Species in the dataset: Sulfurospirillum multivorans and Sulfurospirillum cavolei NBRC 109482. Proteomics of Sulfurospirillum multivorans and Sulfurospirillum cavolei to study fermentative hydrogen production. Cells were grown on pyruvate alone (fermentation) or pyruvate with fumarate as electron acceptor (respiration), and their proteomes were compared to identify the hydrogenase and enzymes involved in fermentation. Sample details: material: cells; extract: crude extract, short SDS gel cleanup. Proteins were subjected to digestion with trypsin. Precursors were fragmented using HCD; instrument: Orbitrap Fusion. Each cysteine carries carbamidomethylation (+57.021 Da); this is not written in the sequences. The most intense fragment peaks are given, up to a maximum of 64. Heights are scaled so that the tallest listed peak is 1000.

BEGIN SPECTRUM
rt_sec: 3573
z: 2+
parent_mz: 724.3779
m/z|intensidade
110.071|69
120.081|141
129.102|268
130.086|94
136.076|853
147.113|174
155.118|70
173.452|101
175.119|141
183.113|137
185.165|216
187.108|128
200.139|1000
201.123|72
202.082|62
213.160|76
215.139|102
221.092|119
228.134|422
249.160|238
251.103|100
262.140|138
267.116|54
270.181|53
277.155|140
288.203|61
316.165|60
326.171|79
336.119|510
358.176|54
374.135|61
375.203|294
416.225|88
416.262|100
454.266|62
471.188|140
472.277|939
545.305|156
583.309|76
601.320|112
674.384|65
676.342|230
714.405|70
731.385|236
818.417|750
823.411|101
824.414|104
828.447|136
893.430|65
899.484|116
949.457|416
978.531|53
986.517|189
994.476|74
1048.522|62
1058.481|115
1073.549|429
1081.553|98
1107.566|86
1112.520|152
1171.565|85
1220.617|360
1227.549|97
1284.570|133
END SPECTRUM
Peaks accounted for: immonium F = 120.08; y_1-H2O+ = 129.10; y_1-NH3+ = 130.09; y_1+ = 147.11; a_2+ = 200.14; b_2+ = 228.13; y_2+ = 262.14; internal PLD = 326.17; b_3-NH3+ = 358.18; b_3+ = 375.20; y_4-H2O+ = 454.27; y_4+ = 472.28; y_5-H2O+ = 583.31; y_5+ = 601.32; y_6+ = 714.41; y_7+ = 828.45; y_8+ = 899.48; y_9+ = 986.52; y_10+ = 1073.55; y_11+ = 1220.62
Rank 1: NLFSSANLEPLDK - 0.99
Modifications: none | Monoisotopic mass: 1446.7355 Da | Precursor mass error: +4.0 ppm | Intensity explained: 43% | Protein match: Response regulator receiver (SMUL_2404, A0AA86E0E5) | Protein's organism: Sulfurospirillum multivorans | Order taken from the database: N1-L2, P10-L11